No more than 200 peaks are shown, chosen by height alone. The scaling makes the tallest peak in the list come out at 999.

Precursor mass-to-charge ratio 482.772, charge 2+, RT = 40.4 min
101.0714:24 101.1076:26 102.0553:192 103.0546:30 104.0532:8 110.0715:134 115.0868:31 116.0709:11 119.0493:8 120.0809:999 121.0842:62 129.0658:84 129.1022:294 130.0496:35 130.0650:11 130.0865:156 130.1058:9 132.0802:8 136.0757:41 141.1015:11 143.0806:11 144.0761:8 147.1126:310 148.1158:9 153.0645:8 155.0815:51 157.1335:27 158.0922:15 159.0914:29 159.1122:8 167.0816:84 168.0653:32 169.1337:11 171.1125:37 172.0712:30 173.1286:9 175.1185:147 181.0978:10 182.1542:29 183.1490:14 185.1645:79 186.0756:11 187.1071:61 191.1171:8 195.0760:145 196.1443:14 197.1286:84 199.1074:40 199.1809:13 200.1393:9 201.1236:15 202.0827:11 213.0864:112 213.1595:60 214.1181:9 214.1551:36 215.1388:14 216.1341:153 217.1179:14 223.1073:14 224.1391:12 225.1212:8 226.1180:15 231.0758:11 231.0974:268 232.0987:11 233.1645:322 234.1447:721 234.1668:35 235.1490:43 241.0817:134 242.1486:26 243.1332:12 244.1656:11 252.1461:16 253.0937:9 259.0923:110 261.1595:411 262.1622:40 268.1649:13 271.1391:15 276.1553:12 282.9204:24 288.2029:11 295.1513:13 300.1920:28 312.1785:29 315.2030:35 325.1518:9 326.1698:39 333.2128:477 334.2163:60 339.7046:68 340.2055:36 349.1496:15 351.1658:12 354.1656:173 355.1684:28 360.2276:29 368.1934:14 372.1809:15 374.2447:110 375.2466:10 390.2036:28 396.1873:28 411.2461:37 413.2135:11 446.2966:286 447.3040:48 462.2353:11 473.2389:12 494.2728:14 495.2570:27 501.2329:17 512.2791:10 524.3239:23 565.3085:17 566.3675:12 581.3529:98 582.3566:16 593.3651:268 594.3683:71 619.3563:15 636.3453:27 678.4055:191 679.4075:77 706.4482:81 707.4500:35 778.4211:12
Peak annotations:
- 147.1126: y(1)+
- 234.1447: y(2)+
- 333.2128: y(3)+
- 446.2966: y(4)+
- 593.3651: y(5)+
- 706.4482: y(6)+
- 259.0923: b(2)+
- 129.1022: y(1)-H2O+
- 130.0865: y(1)-NH3+
- 216.1341: y(2)-H2O+
- 217.1179: y(2)-NH3+
- 315.2030: y(3)-H2O+
- 215.1388: y(4)-NH3++
- 241.0817: b(2)-H2O+
- 354.1656: b(3)-H2O+
- 501.2329: b(4)-H2O+
- 102.0553: a(1)+
- 231.0974: a(2)+
- 159.1122: int VS-CO
- 185.1645: int IV-CO
- 187.1071: int VS
- 213.1595: int IV
- 225.1212: int EL-H2O
- 233.1645: int LF-CO
- 243.1332: int EL
- 261.1595: int LF
- 300.1920: int IVS
- 360.2276: int FIV
- 374.2447: int LFI
- 390.2036: int ELF
- 101.1076: imm. K
- 120.0809: imm. F
- 121.0842: imm. F isotope
- 148.1158: y(1)+ isotope
- 232.0987: a(2)+ isotope
- 234.1668: int LF-CO isotope
- 235.1490: y(2)+ isotope
- 262.1622: int LF isotope
- 334.2163: y(3)+ isotope
- 355.1684: b(3)-H2O+ isotope
- 375.2466: int LFI isotope
- 447.3040: y(4)+ isotope
- 594.3683: y(5)+ isotope
- 707.4500: y(6)+ isotope
Matches:
1. EELFIVSK, probability 99%
PTMs: none
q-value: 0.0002
Protein match: Aldo-keto reductase family 1 member B1 (AKR1B1, P15121)
Residues: 71-78
Neutral mass: 963.529 Da
Order not shown by the fragments: none

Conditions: Sample from Homo sapiens. Cleaved with trypsin. MS2 spectra: HCD, acquired on Q Exactive.